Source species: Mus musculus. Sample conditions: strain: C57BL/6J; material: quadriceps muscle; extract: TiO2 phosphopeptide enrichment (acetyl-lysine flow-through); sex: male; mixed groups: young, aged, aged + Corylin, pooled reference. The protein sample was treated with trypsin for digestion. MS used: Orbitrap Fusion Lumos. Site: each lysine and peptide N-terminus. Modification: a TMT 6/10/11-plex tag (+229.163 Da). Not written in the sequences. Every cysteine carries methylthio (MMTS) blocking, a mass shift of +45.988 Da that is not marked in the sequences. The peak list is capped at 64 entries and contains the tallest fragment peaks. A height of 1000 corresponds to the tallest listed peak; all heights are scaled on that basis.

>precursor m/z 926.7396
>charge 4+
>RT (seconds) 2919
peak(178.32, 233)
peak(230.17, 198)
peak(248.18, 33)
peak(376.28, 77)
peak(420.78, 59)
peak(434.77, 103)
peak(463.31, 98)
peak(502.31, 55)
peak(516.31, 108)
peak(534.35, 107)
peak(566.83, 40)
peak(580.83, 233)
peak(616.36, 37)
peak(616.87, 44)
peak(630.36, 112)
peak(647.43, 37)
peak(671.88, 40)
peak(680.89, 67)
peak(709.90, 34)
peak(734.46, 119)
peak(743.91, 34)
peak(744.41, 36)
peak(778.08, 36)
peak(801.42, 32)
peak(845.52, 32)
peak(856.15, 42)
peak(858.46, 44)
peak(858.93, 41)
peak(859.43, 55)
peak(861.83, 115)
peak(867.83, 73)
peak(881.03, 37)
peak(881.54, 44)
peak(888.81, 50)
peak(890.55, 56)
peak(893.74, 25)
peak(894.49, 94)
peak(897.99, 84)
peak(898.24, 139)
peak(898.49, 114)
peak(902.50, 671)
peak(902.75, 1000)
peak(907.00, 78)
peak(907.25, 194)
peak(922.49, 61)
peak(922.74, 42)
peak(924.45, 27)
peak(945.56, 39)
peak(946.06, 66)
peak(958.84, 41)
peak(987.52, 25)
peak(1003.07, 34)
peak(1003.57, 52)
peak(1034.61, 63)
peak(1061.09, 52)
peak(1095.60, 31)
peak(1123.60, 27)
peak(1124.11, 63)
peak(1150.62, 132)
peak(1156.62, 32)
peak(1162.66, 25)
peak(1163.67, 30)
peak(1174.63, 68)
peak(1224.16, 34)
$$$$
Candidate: SKGHYEVTGS(+79.97)DDEAGKLQGSGVSLASK, 80% or SKGHYEVT(+79.97)GSDDEAGKLQGSGVSLASK, 20%
Positional isomers that this scan does not fully resolve.
Protein: AHNAK nucleoprotein (Ahnak, E9Q616)
Position in protein: 5598-5624
Taxon: Mus musculus
Ion assignments (best match): 580.83 b6 2+, 230.17 whole tag, 734.46 y5, 630.36 b7 2+, 516.31 b5 2+, 534.35 y3, 434.77 b4 2+, 463.31 y2, 376.28 y1, 680.89 b8 2+, 946.06 y15 2+ M+1, 1034.61 y9, 1124.11 y19-H3PO4 2+ M+1, 922.49 parent-NH3 4+, 890.55 y7, 859.43 b12-H3PO4 2+ M+1, 1003.57 y16 2+ M+1, 881.54 y14 2+ M+1, 922.74 parent-NH3 4+ M+1, 858.93 b12-H3PO4 2+, 671.88 b8-H2O 2+, 945.56 y15 2+, 647.43 y4, 881.03 y14 2+, 744.41 b10-H3PO4 2+ M+1, 1003.07 y16 2+, 743.91 b10-H3PO4 2+, 801.42 b11-H3PO4 2+, 845.52 y13 2+, 1163.67 y10 M+1, 1123.60 y19-H3PO4 2+, 1162.66 y10